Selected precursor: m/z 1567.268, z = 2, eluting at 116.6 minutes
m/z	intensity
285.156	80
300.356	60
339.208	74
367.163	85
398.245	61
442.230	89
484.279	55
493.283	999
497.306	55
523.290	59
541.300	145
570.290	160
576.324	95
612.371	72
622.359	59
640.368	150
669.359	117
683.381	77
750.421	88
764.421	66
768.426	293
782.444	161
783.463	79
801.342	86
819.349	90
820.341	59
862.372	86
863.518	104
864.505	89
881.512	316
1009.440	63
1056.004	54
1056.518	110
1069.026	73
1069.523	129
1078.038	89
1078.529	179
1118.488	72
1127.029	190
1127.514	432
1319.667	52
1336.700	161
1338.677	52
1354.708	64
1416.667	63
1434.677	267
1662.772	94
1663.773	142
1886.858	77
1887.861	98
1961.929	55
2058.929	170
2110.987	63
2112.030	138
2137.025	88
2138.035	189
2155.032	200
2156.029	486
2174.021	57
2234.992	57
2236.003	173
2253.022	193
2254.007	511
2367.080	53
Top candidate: VVLGDGVQLPPGDYSTTPGGTLFSTT[Phospho]PGGTR[Label:13C(6)], probability 0.80 / VVLGDGVQLPPGDYSTTPGGTLFS[Phospho]TTPGGTR[Label:13C(6)], probability 0.05
Source protein: Eukaryotic translation initiation factor 4E-binding protein 1 (EIF4EBP1, Q13541)
Location: 21-51
Protein's organism: Homo sapiens
Precursor neutral mass: 3132.521 Da
Peak identities for the first candidate: y5 at 493.283, y22-H3PO4 iso1 at 2156.029, b9 at 881.512, b8 at 768.426, y14 at 1434.677, y22-H3PO4 at 2155.032, y22 at 2253.022, y22-NH3 at 2236.003, y20 at 2058.929, y14-H3PO4 at 1336.700, b7 at 640.368, b6 at 541.300, y18 iso1 at 1887.861, y6-H3PO4 at 576.324, y22-H3PO4(2+) at 1078.038, b8-H2O at 750.421, y8 at 862.372, internal PPGD at 367.163, internal GVQ at 285.156, y18 at 1886.858, y3 at 339.208, a7 at 612.371, y9 at 1009.440, y14-H2O at 1416.667, b7-H2O at 622.359, b6-H2O at 523.290, y22-H2O at 2234.992, b5 at 484.279

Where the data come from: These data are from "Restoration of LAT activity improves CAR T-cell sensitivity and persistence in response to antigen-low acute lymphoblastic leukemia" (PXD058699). Sample source (organism): Homo sapiens. The sample: strain: Jurkat (CD22BBz CAR clone) co-incubated with NALM6; material: cells; time: 15 min co-incubation; extract: phosphopeptides (TiO2 and Fe-NTA enrichment); fraction: high pH fraction 11. Digested with trypsin. Spectra were recorded on Q Exactive HF-X using HCD fragmentation.